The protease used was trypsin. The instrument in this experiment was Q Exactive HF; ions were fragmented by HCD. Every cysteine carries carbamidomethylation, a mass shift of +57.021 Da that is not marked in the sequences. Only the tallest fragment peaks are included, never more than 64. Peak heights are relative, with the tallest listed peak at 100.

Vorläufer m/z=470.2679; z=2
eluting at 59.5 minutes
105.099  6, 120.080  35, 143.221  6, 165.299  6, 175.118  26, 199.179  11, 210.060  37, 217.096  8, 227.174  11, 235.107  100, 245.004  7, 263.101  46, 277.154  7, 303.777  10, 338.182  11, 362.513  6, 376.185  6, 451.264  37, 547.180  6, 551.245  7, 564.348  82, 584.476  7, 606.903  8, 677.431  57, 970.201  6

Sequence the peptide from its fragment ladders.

A precursor at m/z 470.2679 with charge 2+ means a neutral mass of 938.521 Da.

y-ion ladder, read starting at the C-terminus, from H2O plus a proton (19.018):
y1 175.118: +156.100 = R
y2 338.182: +163.064 = Y
y3 451.264: +113.082 = L/I
y4 564.348: +113.084 = L/I
y5 677.431: +113.083 = L/I
Last y ion to whole peptide (MH+): 262.10 = a gap, perhaps D + F, or M + M

b series, N-terminal end first, starting from the mass of a proton (1.007):
b2 263.101: +262.094 = a gap, perhaps D + F, or M + M
b3 376.185: +113.084 = L/I

Reading, N- to C-terminus: <gap 262.094>LLLYR (unresolved stretches are given as masses). L = Leu or Ile.

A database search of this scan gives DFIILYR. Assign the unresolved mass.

DF weighs 262.095, for the gap of 262.094.
Its calculated mass is 938.523 Da, and the precursor gives 938.521.

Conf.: very strong, 99%
Labelled peaks:
- imm F, 120.08
- y1, 175.12
- internal II-CO, 199.18
- internal II, 227.17
- a2, 235.11
- b2, 263.10
- internal LY, 277.15
- y2, 338.18
- b3, 376.19
- y3, 451.26
- y4, 564.35
- y5, 677.43